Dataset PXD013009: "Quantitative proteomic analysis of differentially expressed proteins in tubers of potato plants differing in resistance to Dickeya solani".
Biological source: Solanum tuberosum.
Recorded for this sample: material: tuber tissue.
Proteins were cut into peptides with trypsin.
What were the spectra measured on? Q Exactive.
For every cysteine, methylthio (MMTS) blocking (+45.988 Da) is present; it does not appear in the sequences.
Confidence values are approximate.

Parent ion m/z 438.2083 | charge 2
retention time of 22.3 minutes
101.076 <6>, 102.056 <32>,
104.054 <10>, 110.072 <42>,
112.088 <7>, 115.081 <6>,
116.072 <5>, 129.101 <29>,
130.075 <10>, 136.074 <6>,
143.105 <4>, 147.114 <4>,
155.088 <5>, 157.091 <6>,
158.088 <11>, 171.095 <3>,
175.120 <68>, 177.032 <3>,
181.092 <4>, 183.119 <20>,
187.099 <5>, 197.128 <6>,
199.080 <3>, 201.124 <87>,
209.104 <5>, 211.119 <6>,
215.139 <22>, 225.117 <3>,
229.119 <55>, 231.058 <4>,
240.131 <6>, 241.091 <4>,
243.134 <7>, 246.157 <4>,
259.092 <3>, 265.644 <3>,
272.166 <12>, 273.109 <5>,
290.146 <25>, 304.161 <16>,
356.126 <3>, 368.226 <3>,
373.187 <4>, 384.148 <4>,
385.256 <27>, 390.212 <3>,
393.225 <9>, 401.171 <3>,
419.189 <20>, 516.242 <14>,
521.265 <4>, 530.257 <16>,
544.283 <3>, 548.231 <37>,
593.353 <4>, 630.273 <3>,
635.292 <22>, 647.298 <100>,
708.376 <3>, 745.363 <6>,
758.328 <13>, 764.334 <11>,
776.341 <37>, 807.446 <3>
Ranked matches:
1. VEVEEDR (confidence 0.99)
PTMs: none
Calculated monoisotopic mass: 874.4032 Da
Explained intensity: 53%
Bonds covered: 6 of 6
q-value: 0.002
Measured neutral mass: 874.402 Da
Matched peaks: {"immonium E": 102.056, "immonium R-NH3": 112.088, "y1+": 175.120, "a2+": 201.124, "b2+": 229.119, "EE internal": 259.092, "y2+": 290.146, "y3+": 419.189, "y4+": 548.231, "y5-NH3+": 630.273, "y5+": 647.298, "y6-H2O+": 758.328, "y6+": 776.341}